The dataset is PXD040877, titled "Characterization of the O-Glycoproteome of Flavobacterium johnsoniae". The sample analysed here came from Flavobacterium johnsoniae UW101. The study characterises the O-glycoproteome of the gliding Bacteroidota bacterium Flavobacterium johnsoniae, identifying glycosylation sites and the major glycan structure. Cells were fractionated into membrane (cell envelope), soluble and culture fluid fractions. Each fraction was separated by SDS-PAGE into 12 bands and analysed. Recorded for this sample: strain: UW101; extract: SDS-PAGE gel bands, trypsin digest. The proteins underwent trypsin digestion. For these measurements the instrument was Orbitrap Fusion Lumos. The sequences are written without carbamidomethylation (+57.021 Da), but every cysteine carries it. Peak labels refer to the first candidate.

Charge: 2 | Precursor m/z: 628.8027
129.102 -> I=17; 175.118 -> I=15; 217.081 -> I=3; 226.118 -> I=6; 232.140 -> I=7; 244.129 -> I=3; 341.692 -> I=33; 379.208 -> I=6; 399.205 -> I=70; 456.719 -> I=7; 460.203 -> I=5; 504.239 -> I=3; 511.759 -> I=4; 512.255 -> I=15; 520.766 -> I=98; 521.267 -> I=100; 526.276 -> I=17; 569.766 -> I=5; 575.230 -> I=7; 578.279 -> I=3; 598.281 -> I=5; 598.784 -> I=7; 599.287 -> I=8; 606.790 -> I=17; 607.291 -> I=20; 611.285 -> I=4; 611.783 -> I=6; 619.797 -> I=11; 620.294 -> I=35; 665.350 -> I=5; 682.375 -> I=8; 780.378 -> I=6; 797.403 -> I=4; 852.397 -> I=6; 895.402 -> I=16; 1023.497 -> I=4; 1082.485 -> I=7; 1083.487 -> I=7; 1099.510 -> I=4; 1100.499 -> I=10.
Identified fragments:
| m/z | ion |
|---|---|
| 175.118 | y1 +R |
| 232.140 | y2 +G |
| 379.208 | y3 +F |
| 526.276 | y4 +F |
| 682.375 | y5 +R |
| 341.692 | y5²⁺ |
| 797.403 | y6 +D |
| 399.205 | y6²⁺ |
| 456.719 | y7²⁺ +D |
| 520.766 | y8²⁺ +K |
| 578.279 | y9²⁺ +D |
| 217.081 | b2 +TD |
| 460.203 | b4 +KD |
| 575.230 | b5 +D |
| 1082.485 | b9 |
| 665.350 | y5-NH3 |
| 780.378 | y6-NH3 |
| 895.402 | y7-NH3 |
| 1023.497 | y8-NH3 |
| 511.759 | y8-H2O²⁺ |
| 512.255 | y8-NH3²⁺ |
| 569.766 | y9-NH3²⁺ |
| 619.797 | parent-H2O²⁺ |
| 620.294 | parent-NH3²⁺ |
| 244.129 | int DK |
| 521.267 | y8²⁺ iso1 |
| 1083.487 | b9 iso1 |
Assignment: TDKDDRFFGR
ID confidence: very strong, 99%
Could also be: nothing close
Modifications: none
Molecular formula: C54H81N17O18
Precursor error: -2.9 ppm
Backbone bonds with an ion: 9 of 9
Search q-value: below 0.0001
Taxon: Flavobacterium johnsoniae
Precursor neutral mass: 1255.591 Da
Residues whose order the peaks leave open: none